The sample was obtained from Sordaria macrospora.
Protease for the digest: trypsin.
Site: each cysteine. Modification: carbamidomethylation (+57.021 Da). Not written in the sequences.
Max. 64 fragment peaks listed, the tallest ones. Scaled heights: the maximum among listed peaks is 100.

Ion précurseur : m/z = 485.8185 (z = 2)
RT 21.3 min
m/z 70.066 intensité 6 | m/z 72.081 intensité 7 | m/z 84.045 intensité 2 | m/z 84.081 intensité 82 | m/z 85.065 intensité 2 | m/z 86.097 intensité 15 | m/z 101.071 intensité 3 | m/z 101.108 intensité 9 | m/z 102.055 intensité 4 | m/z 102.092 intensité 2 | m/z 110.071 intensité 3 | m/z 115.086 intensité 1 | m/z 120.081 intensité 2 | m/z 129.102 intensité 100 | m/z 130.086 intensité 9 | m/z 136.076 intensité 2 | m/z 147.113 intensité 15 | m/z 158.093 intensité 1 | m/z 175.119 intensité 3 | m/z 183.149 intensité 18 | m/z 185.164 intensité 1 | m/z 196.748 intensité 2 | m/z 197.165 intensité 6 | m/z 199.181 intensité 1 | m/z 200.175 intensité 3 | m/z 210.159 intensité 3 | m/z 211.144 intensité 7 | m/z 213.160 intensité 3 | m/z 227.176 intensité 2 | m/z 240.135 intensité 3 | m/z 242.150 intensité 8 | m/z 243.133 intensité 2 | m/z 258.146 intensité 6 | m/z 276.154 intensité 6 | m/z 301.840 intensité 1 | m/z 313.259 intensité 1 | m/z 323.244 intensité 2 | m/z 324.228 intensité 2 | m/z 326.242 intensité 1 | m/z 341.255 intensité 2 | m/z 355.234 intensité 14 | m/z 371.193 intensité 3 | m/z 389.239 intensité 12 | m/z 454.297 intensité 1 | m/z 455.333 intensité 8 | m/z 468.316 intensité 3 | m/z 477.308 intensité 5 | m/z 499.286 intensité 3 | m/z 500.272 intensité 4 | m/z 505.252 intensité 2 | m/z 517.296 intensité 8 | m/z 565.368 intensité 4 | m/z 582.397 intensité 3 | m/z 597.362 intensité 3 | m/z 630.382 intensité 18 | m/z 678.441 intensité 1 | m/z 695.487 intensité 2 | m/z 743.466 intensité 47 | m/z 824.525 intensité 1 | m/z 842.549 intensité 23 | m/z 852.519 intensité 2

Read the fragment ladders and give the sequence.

The precursor has m/z 485.8185 and charge 2+, which gives a neutral mass of 969.622 Da.

The y-ion series, read from the C-terminus, with a start of 19.018 (water plus a proton):
y1 147.113: +128.095 = K
y2 276.154: +129.041 = E
y3 389.239: +113.085 = L/I
y4 517.296: +128.057 = Q
y5 630.382: +113.086 = L/I
y6 743.466: +113.084 = L/I
From the final y ion to the whole peptide (MH+): 227.16 = a gap (could be K + V, in either order)

We read the b series from the N-terminus, starting from a proton (1.007):
b(n) 341.255: +340.248 = a gap of unknown composition
b(n) 582.397: +241.142 = a gap (could be L/I + Q, in either order)
b(n) 695.487: +113.090 = L/I
b(n) 824.525: +129.038 = E
The gap from the last b ion to the whole peptide (MH+, less water) is 128.09, which corresponds to K

Together the steps give <227.16>LLQLEK, with each open stretch written as its mass. Read L as L or I.

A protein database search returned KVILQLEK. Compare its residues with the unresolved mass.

KV accounts for the 227.16 gap (calc. 227.163).
Whole peptide: calculated 969.622 Da, measured 969.622.

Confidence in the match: almost certain
Labelled peaks: 72.08 is imm(V), 84.05 is imm(E-H2O), 84.08 is imm(K-NH3), 86.10 is imm(L/I), 101.07 is imm(Q), 101.11 is a1, 102.06 is imm(E), 129.10 is y1-H2O, 130.09 is y1-NH3, 147.11 is y1, 185.16 is internal-VI-CO, 199.18 is internal-IL-CO, 200.18 is a2, 210.16 is b2-H2O, 211.14 is b2-NH3, 213.16 is internal-VI, 227.18 is internal-IL, 242.15 is internal-LQ, 243.13 is internal-LE, 258.15 is y2-H2O, 276.15 is y2, 313.26 is a3, 323.24 is b3-H2O, 324.23 is b3-NH3, 326.24 is internal-VIL, 341.26 is b3, 355.23 is internal-ILQ, 371.19 is internal-QLE, 389.24 is y3, 468.32 is internal-ILQL, 477.31 is prec-NH3 2+, 499.29 is y4-H2O, 500.27 is y4-NH3, 517.30 is y4, 565.37 is b5-NH3, 582.40 is b5, 630.38 is y5, 695.49 is b6, 743.47 is y6, 824.53 is b7